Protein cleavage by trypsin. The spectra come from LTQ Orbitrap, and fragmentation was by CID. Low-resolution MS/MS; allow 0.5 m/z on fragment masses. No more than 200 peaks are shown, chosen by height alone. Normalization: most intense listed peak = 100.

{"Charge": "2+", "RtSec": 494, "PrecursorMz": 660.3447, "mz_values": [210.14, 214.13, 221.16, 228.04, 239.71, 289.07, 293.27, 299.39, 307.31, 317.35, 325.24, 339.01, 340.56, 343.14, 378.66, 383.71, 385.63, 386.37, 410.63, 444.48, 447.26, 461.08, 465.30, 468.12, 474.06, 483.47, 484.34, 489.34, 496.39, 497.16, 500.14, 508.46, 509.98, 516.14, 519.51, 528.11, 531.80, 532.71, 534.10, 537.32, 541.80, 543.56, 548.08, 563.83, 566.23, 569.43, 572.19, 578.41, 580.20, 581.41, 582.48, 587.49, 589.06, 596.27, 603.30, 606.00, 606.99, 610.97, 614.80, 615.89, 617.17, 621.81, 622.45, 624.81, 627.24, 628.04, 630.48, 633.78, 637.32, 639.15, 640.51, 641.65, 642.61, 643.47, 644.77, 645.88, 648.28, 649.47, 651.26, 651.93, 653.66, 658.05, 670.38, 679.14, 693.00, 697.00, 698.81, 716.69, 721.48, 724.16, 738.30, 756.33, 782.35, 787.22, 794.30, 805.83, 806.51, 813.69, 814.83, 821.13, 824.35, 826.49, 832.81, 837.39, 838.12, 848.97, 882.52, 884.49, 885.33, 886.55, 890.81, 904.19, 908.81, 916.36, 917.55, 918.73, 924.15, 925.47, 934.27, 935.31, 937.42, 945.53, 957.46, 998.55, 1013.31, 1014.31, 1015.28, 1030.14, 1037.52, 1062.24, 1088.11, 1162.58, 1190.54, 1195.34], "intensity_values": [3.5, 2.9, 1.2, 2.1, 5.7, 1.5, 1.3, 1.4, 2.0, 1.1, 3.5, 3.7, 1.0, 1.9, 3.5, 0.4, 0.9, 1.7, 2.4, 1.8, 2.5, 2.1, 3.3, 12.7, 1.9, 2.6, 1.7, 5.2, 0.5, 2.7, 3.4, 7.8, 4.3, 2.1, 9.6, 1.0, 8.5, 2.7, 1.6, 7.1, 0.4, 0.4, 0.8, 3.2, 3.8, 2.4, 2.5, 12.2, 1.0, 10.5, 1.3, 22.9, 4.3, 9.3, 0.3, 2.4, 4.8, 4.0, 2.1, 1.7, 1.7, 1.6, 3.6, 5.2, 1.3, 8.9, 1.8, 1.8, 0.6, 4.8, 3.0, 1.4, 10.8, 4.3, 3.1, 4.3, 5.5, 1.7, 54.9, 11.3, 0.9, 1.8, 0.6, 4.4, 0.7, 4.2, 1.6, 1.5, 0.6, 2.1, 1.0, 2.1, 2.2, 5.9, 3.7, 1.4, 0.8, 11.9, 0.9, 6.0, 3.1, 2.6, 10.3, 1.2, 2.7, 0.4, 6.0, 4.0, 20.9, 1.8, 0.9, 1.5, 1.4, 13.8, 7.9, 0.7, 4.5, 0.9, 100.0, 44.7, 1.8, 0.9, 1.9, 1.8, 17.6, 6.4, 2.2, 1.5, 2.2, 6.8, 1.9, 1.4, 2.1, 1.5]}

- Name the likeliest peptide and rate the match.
  ASVKPIC[Carbamidomethyl]EKC[Carbamidomethyl]K - 99%

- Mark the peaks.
  y5 724.16, y7 934.27, y7^2+ 468.12, y8^2+ 531.80, y9^2+ 581.41, b6 596.27, b7 756.33, b8 885.33, b9 1013.31, b10^2+ 587.49, y7-H2O 916.36, parent-H2O^2+ 651.26, y7-H2O iso1 917.55, y7 iso1 935.31, b9 iso1 1014.31